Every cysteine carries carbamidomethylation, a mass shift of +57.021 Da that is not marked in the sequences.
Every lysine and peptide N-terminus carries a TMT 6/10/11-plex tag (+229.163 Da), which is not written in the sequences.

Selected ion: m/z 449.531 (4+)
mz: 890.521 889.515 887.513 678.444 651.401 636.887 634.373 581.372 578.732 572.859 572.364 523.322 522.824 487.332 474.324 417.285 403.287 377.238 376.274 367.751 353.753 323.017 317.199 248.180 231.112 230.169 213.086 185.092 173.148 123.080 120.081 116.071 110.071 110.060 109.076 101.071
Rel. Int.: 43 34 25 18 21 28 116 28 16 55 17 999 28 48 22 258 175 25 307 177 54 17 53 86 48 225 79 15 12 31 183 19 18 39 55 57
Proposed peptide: FKVPDVQFK [99%]
PTMs: only the fixed ones; Chemical formula: C78[13C]12H142N15[15N]3O19; Theoretical neutral mass: 1794.1012 Da; Backbone bonds with an ion: 7 of 8; Source protein: AHNAK nucleoprotein (Ahnak, E9Q616)
Explained peaks: imm(Q) = 101.071 | imm(F) = 120.081 | int(PD-CO) = 185.092 | int(PD) = 213.086 | tag ion = 230.169 | b2++ = 367.751 | y1 = 376.274 | b1 = 377.238 | b3++ = 417.285 | b5++ = 523.322 | b6++ = 572.859 | y3-NH3 = 634.373 | b7++ = 636.887 | y3 = 651.401

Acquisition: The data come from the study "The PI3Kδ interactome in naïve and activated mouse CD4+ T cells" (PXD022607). The origin of the sample is Mus musculus. Conditions of this sample: material: CD4+ T cell blasts; extract: streptavidin affinity purification; mixed: p110δ-AviTag vs control pull-down, unstimulated vs TCR-stimulated. The protease here was trypsin. Spectra were acquired by HCD fragmentation; the instrument was Q Exactive Plus.